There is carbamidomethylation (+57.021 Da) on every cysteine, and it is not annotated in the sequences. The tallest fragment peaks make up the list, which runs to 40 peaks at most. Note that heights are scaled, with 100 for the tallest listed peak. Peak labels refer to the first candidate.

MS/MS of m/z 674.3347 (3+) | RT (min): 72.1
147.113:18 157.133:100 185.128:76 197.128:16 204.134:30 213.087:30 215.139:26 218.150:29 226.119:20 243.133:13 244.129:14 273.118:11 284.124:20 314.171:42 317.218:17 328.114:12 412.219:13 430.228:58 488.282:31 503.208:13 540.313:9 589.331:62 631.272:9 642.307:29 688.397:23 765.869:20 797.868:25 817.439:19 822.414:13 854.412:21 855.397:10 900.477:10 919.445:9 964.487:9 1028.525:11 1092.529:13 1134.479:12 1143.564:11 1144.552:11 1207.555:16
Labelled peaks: y1 +K 147.113, y2 +G 204.134, y3 +L 317.218, y5 +GN 488.282, y6 +T 589.331, y7 +V 688.397, y8 +E 817.439, y11 +GAM[Oxidation] 1092.529, y12 +D 1207.555, y16²⁺ 797.868, y17²⁺ +I 854.412, b2 +AL 185.128, b3 +E 314.171, y9-CH4SO 900.477, y12-CH4SO 1143.564, y16-CH4SO²⁺ 765.869, y17-CH4SO²⁺ 822.414, a2 157.133, internal LE-CO 215.139, internal LE 243.133, internal DK 244.129, internal TGN 273.118
Proposed sequence: ALEIGSDKDGAM[Oxidation]EVTGNLGK
Probability correct: 0.99
Close rivals: none found
Modified residues: oxidation on M12; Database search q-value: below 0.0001; Precursor neutral mass: 2019.982 Da

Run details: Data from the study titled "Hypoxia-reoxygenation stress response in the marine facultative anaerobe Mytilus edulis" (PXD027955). In terms of species, the sample is from Mytilus edulis. Experimental condition: material: digestive gland mitochondria; extract: phosphoprotein enrichment; treatment: normoxic control. Enzyme used for proteolysis: trypsin. Spectra from Q Exactive.